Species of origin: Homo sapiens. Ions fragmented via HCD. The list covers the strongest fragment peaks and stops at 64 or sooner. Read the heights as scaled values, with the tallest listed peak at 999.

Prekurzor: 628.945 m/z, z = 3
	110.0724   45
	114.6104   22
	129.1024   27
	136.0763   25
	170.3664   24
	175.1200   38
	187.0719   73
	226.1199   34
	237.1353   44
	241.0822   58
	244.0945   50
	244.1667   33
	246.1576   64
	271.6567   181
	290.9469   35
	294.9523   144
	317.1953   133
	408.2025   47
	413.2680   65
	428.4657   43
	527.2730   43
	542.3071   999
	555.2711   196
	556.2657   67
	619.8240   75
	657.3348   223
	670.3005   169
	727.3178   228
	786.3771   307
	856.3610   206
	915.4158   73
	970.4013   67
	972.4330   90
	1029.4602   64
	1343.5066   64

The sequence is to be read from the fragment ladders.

The precursor m/z of 628.945 at charge 3+ translates to a neutral mass of 1883.813 Da.

We read the y series from the C-terminus, starting from water plus a proton (19.018):
y1 175.1200: +156.1022 = R
y2 246.1576: +71.0376 = A
y3 317.1953: +71.0377 = A
y5 542.3071: +225.1118 = a mass that would fit P + Q
y6 657.3348: +115.0277 = D
y7 786.3771: +129.0423 = E
y8 915.4158: +129.0387 = E
y9 972.4330: +57.0172 = G
y10 1029.4602: +57.0272 = G
MH+ exceeds the last y ion by 855.36, corresponding to an unassigned stretch

b series, reading in from the N-terminus, initial value a proton (1.007):
b2 237.1353: +236.1280 = a mass that would fit H + V
b4 408.2025: +171.0672 = a mass that would fit G + N
b5 555.2711: +147.0686 = F
b6 670.3005: +115.0294 = tentatively D
b7 727.3178: +57.0173 = G
b8 856.3610: +129.0432 = E
b 970.4013: +114.0403 = tentatively N, or G + G
b 1343.5066: +373.1053 = an unassigned stretch

Partial sequence: <gap 236.1280><gap 171.0672>F<gap 115.0294>GEGGEED<gap 225.1118>AAR.

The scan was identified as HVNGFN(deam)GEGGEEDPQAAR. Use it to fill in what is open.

236.1280 = HV (calculated 236.127)
171.0672 = NG (calculated 171.064)
115.0294 = N(deam) (calculated 115.027)
225.1118 = PQ (calculated 225.111)
Its calculated mass is 1883.803 Da, and the precursor gives 1883.813.

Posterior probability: 0.98
Ion assignments:
imm H: 110.0724
y1: 175.1200
int(GE): 187.0719
int(PQ): 226.1199
b2: 237.1353
int(GEG): 244.0945
y2: 246.1576
y5^2: 271.6567
y3: 317.1953
b4: 408.2025
a5: 527.2730
y5: 542.3071
b5: 555.2711
y6: 657.3348
b6: 670.3005
b7: 727.3178
y7: 786.3771
b8: 856.3610
y8: 915.4158
b10: 970.4013
y9: 972.4330
y10: 1029.4602
b13: 1343.5066